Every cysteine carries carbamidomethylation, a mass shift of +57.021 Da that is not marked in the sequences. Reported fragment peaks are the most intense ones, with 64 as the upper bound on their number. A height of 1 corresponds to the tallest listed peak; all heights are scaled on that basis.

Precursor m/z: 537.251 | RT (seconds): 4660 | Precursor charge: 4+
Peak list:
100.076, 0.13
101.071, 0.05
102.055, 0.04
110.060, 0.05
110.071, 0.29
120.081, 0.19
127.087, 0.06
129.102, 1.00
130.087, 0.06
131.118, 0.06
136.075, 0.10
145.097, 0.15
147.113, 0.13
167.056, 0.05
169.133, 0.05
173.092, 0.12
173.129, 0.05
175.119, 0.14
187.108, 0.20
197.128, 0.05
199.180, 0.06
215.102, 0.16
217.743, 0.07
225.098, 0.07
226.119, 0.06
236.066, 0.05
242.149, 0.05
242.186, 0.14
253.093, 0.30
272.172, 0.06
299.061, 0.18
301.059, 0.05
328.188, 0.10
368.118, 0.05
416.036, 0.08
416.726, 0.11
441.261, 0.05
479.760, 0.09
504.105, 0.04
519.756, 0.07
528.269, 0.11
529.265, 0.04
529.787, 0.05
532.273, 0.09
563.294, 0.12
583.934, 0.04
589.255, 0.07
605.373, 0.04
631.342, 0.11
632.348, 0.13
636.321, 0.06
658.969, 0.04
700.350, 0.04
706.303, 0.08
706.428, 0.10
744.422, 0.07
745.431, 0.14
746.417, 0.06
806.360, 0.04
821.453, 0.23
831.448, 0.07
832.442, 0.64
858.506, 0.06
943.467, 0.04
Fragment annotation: {"101.07": "immonium Q", "102.06": "immonium E", "110.07": "immonium H", "120.08": "immonium F", "145.10": "a2", "173.09": "b2", "175.12": "y1", "242.15": "a3", "272.17": "y2", "563.29": "y5", "589.26": "y10^2", "636.32": "b6", "700.35": "y6", "706.30": "y12^2", "806.36": "y14^2"}
Suggested sequence: ATPQHTVSFTCESHGFSPR [firm, 99%]
Mods: only the fixed ones
Theoretical neutral mass: 2144.9698 Da
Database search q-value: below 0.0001
Likely co-fragmented peptide: DVILVGEQAK, charge 2, m/z 536.31; its peaks: y1 147.11, b2 215.10, b3 328.19, y5 532.27, y6 631.34, y7 744.42

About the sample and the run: The sample was sourced from Homo sapiens. The digesting enzyme was trypsin. The spectra come from Q Exactive HF, and fragmentation was by HCD.